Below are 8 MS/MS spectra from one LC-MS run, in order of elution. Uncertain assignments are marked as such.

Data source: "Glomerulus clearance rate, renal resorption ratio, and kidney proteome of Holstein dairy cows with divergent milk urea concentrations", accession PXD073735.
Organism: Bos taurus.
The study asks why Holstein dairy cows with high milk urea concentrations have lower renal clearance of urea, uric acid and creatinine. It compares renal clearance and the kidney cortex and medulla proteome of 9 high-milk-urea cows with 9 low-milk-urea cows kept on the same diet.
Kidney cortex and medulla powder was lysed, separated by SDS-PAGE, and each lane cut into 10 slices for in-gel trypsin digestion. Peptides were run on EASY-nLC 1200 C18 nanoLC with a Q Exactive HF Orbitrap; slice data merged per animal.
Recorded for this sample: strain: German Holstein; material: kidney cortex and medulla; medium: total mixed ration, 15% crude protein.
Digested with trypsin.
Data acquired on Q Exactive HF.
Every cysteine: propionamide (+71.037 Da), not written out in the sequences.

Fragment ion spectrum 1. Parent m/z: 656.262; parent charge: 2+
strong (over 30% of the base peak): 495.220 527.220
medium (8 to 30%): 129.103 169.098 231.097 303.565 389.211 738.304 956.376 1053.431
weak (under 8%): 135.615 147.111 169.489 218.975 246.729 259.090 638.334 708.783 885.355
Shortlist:
1. EEPAM[+15.9949]SM[+15.9949]DANGK (0.99)
Explained peaks: 129.10 = y1-H2O, 147.11 = y1, 169.10 = int(PA), 231.10 = a2, 259.09 = b2, 389.21 = y4, 495.22 = y10-CH4SO²⁺, 527.22 = y10²⁺, 738.30 = y7, 885.36 = y8, 956.38 = y9, 1053.43 = y10

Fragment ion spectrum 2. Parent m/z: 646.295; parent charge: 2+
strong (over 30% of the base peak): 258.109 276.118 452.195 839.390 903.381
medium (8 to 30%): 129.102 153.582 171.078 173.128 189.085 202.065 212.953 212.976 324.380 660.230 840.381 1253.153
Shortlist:
1. TSSLPGDM[+15.9949]ENPK (0.90)
Explained peaks: 129.10 = y1-H2O, 171.08 = b2-H2O, 189.09 = b2, 258.11 = b3-H2O, 276.12 = b3, 452.20 = y8²⁺, 660.23 = int(PGDM[+15.9949]EN), 839.39 = y8-CH4SO, 903.38 = y8

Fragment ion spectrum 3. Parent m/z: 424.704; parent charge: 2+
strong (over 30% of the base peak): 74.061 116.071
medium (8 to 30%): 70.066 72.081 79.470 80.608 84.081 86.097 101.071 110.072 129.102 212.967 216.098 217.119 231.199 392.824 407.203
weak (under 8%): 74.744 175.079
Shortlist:
1. SQETSVTP (0.90)
Explained peaks: 70.07 = immonium P, 72.08 = immonium V, 74.06 = immonium T, 101.07 = immonium Q, 116.07 = y1, 216.10 = b2, 217.12 = y2

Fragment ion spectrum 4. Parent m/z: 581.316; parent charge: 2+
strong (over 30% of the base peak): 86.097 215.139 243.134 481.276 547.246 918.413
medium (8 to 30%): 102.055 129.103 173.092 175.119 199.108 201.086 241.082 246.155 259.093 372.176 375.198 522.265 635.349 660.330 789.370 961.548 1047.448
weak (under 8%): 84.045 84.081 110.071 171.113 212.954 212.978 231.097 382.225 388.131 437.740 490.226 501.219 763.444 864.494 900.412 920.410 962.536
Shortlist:
1. AEPTKIEAFR (0.99)
Explained peaks: 84.05 = immonium E-H2O, 84.08 = immonium K-NH3, 86.10 = immonium L/I, 102.06 = immonium E, 173.09 = a2, 175.12 = y1, 201.09 = b2, 382.23 = y6²⁺, 481.28 = y8²⁺, 522.27 = y4, 635.35 = y5, 763.44 = y6, 864.49 = y7, 961.55 = y8
Probably co-isolated: IEEELGDEAR (2+, m/z 580.78): 243.13 = b2, 246.16 = y2, 372.18 = b3, 375.20 = y3, 490.23 = y4, 501.22 = b4, 547.25 = y5, 660.33 = y6, 789.37 = y7, 918.41 = y8

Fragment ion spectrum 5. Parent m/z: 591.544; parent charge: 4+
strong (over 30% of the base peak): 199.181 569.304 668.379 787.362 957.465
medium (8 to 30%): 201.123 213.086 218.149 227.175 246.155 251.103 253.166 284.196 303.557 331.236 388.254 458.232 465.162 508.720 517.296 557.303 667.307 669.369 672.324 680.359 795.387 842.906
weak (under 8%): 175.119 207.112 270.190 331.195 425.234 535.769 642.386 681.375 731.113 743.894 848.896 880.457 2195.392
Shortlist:
1. LRPSDVPDKYYSFDYEGIAK (0.99)
Explained peaks: 175.12 = b3-H2O²⁺, 201.12 = y2-NH3, 218.15 = y2, 253.17 = b2-NH3, 270.19 = b2, 331.24 = y3, 388.25 = y4, 465.16 = int(DYEG), 517.30 = y5, 569.30 = b5, 667.31 = int(PDKYY), 668.38 = b6, 680.36 = y6, 795.39 = y7, 880.46 = b8

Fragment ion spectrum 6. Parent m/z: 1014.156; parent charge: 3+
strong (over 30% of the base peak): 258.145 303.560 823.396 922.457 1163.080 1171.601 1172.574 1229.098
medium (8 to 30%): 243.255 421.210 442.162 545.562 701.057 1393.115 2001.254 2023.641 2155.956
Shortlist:
1. TGVYYDPSCTQNVNHGVLVVGYGNLDGK (0.60)
Explained peaks: 258.15 = b3, 421.21 = b4, 442.16 = int(YYD), 823.40 = y8, 922.46 = y9, 1163.08 = y22-NH3²⁺, 1229.10 = y23²⁺

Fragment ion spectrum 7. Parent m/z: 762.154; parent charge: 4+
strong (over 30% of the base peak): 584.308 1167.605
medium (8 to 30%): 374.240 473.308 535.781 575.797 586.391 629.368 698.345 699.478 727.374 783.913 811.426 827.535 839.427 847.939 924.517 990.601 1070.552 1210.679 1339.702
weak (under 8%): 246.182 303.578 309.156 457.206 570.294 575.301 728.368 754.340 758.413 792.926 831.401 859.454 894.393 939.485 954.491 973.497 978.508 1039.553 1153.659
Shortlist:
1. AIPPFDIQIIDDKGNIQPPNTEGNIGIR (0.90)
Explained peaks: 309.16 = int(PPN), 457.21 = int(PPFD), 535.78 = y10²⁺, 575.30 = y11-H2O²⁺, 575.80 = y11-NH3²⁺, 584.31 = y11²⁺, 629.37 = y6, 698.35 = int(PPFDIQ), 758.41 = y7, 859.45 = y8, 954.49 = y26³⁺, 973.50 = y9, 1070.55 = y10, 1167.61 = y11
Probably co-isolated: ALEGYYQLLVQVK (2+, m/z 762.43): 246.18 = y2, 374.24 = y3, 473.31 = y4, 586.39 = y5, 827.54 = y7, 1153.66 = y9, 1210.68 = y10

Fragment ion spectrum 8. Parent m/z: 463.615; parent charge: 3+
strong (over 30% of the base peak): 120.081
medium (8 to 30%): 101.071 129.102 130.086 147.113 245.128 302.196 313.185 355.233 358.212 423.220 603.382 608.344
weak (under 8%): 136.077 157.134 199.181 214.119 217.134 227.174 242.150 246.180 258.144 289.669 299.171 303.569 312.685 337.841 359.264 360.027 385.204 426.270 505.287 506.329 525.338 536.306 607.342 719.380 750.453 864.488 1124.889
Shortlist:
1. ILQAVNFPFLVK (0.99)
Explained peaks: 101.07 = immonium Q, 120.08 = immonium F, 129.10 = y1-H2O, 130.09 = y1-NH3, 147.11 = y1, 199.18 = a2, 214.12 = int(VN), 217.13 = int(FP-CO), 227.17 = b2, 242.15 = int(LQ), 245.13 = int(FP), 246.18 = y2, 299.17 = int(QAV), 302.20 = y5²⁺, 313.19 = int(LQA), 355.23 = b3, 358.21 = int(PFL), 359.26 = y3, 426.27 = b4, 506.33 = y4, 525.34 = b5, 603.38 = y5, 750.45 = y6, 864.49 = y7